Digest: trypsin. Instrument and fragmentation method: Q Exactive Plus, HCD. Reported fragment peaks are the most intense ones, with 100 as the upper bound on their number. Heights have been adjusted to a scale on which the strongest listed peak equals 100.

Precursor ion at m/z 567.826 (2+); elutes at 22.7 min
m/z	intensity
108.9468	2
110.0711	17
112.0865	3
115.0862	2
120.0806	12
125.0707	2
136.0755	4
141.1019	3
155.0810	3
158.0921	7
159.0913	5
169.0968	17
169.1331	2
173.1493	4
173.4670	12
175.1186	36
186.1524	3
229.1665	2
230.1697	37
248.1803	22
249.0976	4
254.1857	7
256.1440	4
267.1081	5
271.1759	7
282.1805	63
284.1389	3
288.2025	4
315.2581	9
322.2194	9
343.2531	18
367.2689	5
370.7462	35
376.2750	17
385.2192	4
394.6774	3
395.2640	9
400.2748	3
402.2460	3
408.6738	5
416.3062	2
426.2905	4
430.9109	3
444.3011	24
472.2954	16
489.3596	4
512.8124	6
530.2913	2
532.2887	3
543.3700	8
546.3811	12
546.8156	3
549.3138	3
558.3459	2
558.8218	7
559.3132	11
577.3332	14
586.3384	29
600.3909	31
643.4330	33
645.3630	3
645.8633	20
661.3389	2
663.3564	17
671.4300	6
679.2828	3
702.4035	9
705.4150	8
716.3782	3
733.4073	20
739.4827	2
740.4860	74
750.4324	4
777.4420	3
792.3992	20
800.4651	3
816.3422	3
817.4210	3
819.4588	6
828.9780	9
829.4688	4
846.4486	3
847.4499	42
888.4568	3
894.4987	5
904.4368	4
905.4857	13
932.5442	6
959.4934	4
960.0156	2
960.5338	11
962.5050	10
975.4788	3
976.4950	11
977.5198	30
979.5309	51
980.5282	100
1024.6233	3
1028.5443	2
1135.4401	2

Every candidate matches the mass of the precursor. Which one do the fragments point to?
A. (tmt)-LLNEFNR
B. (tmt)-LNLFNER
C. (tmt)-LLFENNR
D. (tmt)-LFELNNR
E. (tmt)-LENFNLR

Candidate E. Ion matches (b and y): 4 for A, 4 for B, 4 for C, 4 for D and 12 for E.

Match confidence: 99%
Peak assignments:
175.1186,y1
288.2025,y2
402.2460,y3
549.3138,y4
663.3564,y5
792.3992,y6
343.2531,b1
472.2954,b2
586.3384,b3
733.4073,b4
847.4499,b5
960.5338,b6
158.0921,y1-NH3
271.1759,y2-NH3
385.2192,y3-NH3
532.2887,y4-NH3
716.3782,b4-NH3
315.2581,a1
444.3011,a2
558.3459,a3
705.4150,a4
819.4588,a5
932.5442,a6
558.8218,parent-H2O(2+)
559.3132,parent-NH3(2+)
112.0865,immonium R-NH3
120.0806,immonium F
230.1697,intact tag